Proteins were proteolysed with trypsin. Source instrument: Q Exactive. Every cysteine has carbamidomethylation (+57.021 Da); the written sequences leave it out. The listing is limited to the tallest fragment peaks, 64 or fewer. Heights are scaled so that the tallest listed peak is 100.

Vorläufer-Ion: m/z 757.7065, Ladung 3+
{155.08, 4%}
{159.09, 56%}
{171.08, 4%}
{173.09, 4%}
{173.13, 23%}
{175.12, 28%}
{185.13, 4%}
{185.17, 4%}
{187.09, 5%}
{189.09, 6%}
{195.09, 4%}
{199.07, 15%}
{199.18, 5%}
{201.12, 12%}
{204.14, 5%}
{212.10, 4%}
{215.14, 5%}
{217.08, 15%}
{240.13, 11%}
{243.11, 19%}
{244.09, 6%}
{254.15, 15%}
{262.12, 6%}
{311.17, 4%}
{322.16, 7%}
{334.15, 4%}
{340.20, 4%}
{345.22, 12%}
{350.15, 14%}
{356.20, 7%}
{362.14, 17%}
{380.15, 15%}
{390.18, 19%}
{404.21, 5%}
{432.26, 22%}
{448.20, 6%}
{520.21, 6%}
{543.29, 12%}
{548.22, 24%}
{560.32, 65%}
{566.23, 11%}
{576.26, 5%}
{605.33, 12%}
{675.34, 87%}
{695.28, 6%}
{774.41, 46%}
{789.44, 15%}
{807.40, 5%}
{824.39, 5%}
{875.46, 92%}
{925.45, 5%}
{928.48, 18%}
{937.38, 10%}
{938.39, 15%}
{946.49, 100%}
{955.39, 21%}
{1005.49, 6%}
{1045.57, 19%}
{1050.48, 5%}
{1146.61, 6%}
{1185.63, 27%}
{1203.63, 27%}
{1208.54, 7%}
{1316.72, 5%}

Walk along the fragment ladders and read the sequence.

With m/z 757.7065 and charge 3+, the precursor has a neutral mass of 2270.098 Da.

y series (read from the C-terminus; start 19.018, water plus a proton):
y1 175.12: +156.10 = R
y3 345.22: +170.10 = a mass that would fit A + V, or G + L/I
y4 432.26: +87.04 = S
y5 560.32: +128.06 = Q
y6 675.34: +115.02 = D
y7 774.41: +99.07 = V
y8 875.46: +101.05 = T
y9 946.49: +71.03 = A
y10 1045.57: +99.08 = V
y11 1146.61: +101.04 = T
y12 1203.63: +57.02 = G
y13 1316.72: +113.09 = L/I
Between the last y ion and the whole peptide (MH+): 954.38 = unidentified residues

The b ions, taken from the N-terminus, build up from a proton (1.007):
b2 217.08: +216.07 = a mass that would fit D + T, or E + S
b3 380.15: +163.07 = Y
b4 566.23: +186.08 = W
b(n) 955.39: +389.16 = unidentified residues

These singly charged ions give only part of the sequence: {216.07}YW{389.16}LGTVATVDQS{170.10}R. L = Leu or Ile.

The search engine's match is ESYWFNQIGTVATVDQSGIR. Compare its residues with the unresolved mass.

- ES: calculated 216.075, observed 216.07
- FNQ: calculated 389.170, observed 389.16
- GI: calculated 170.106, observed 170.10
Peptide mass: 2270.097 Da (calculated).

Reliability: 99%
Fragment ions:
* 175.12 = y1
* 345.22 = y3
* 432.26 = y4
* 560.32 = y5
* 675.34 = y6
* 774.41 = y7
* 875.46 = y8
* 946.49 = y9
* 1045.57 = y10
* 1146.61 = y11
* 1203.63 = y12
* 1316.72 = y13
* 217.08 = b2
* 380.15 = b3
* 566.23 = b4
* 955.39 = b7
* 543.29 = y5-NH3
* 928.48 = y9-H2O
* 1185.63 = y12-H2O
* 199.07 = b2-H2O
* 362.14 = b3-H2O
* 548.22 = b4-H2O
* 695.28 = b5-H2O
* 937.38 = b7-H2O
* 1050.48 = b8-H2O
* 1208.54 = b10-H2O
* 189.09 = a2
* 155.08 = int. AT-H2O
* 173.09 = int. AT
* 173.13 = int. TV-CO
* 201.12 = int. TV
* 243.11 = int. NQ
* 244.09 = int. DQ
* 262.12 = int. FN
* 322.16 = int. YW-CO
* 350.15 = int. YW
* 356.20 = int. NQI
* 390.18 = int. FNQ
* 448.20 = int. WFN
* 576.26 = int. WFNQ
* 159.09 = imm(W)